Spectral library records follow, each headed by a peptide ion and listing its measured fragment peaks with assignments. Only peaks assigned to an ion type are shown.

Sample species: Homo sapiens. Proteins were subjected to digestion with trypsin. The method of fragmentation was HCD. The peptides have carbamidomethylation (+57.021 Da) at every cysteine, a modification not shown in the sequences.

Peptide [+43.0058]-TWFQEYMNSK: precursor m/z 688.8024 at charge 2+
[101.071,3] (imm. Q)
[102.055,5] (imm. E)
[104.053,4] (imm. M)
[120.081,35] (imm. F)
[129.102,16] (y1-18)
[130.087,6] (y1-17)
[136.076,24] (imm. Y)
[147.113,16] (y1)
[159.092,100] (imm. W)
[234.146,7] (y2)
[276.134,4] (internal FQ)
[313.128,30] (b2-18)
[348.189,24] (y3)
[478.207,4] (b3)
[479.227,19] (y4)
[642.288,20] (y5)
[735.308,5] (b5)
[771.338,28] (y6)
[881.374,6] (y7-18)
[882.369,20] (y7-17)
[899.387,23] (y7)
[1029.442,5] (y8-17)
[1046.466,47] (y8)
Chance of being right: 99%

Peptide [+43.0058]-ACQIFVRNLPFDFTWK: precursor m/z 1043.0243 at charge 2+
[147.113,20] (y1)
[159.092,44] (imm. W)
[275.081,17] (b2)
[288.135,5] (internal TW)
[289.095,18] (internal CQ)
[316.165,10] (y2-17)
[333.192,58] (y2)
[360.154,21] (internal PFD)
[403.137,21] (b3)
[434.240,30] (y3)
[507.224,5] (internal PFDF)
[516.222,29] (b4)
[581.309,62] (y4)
[608.273,9] (internal PFDFT)
[663.291,8] (b5)
[696.337,18] (y5)
[918.468,9] (b7)
[919.463,9] (b7 13C)
[940.458,56] (y7)
[985.996,8] (y15^2)
[1032.503,20] (b8)
[1034.515,33] (precursor-17^2)
[1035.011,49] (precursor-17^2 13C)
[1053.541,5] (y8)
[1117.591,35] (a9)
[1128.563,10] (b9-17)
[1145.588,100] (b9)
[1323.682,18] (y10)
[1389.710,14] (b11)
[1390.713,19] (b11 13C)
[1422.749,9] (y11)
[1423.750,10] (y11 13C)
[1487.704,12] (b12-17)
[1504.733,86] (b12)
[1569.812,23] (y12)
[1651.811,15] (b13)
[1652.807,20] (b13 13C)
[1734.838,9] (b14-18)
[1752.842,34] (b14)
[1753.850,41] (b14 13C)
[1938.924,8] (b15)
[1939.916,15] (b15 13C)
Chance of being right: 99%